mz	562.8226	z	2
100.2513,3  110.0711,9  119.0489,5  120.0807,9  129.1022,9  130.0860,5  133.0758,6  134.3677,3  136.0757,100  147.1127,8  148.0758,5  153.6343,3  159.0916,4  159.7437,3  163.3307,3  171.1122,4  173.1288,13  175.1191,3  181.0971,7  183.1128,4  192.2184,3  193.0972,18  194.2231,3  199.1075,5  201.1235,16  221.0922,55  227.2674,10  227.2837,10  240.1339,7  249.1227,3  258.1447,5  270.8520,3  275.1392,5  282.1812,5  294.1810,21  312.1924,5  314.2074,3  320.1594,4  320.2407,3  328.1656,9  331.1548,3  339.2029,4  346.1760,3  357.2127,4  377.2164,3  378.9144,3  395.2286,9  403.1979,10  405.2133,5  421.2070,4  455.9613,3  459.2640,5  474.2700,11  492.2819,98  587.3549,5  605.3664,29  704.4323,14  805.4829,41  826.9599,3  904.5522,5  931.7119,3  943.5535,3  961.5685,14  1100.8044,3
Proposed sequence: YGVTVLPTFK (prob. 0.99)
Modifications: none
Theoretical neutral mass: 1123.6277 Da
Precursor mass error: +2.6 ppm
Bond coverage: 9 of 9
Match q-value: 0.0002
Order taken from the database: none
Assigned peaks:
mz,ion
120.0807,imm(F)
129.1022,y1-H2O
130.0860,y1-NH3
136.0757,imm(Y)
147.1127,y1
171.1122,int(PT-CO)
173.1288,int(VT-CO)
181.0971,int(PT-H2O)
183.1128,int(VT-H2O)
193.0972,a2
199.1075,int(PT)
201.1235,int(VT)
221.0922,b2
240.1339,int(GVT-H2O)
249.1227,int(TF)
258.1447,int(GVT)
294.1810,y2
312.1924,int(LPT)
314.2074,int(TVL)
320.1594,b3
328.1656,int(PTF-H2O)
346.1760,int(PTF)
357.2127,int(GVTV)
377.2164,y3-H2O
395.2286,y3
403.1979,b4-H2O
421.2070,b4
474.2700,y4-H2O
492.2819,y4
587.3549,y5-H2O
605.3664,y5
704.4323,y6
805.4829,y7
904.5522,y8
943.5535,y9-H2O
961.5685,y9

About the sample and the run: Digestion protease: trypsin. The technique used to fragment the peptides was HCD.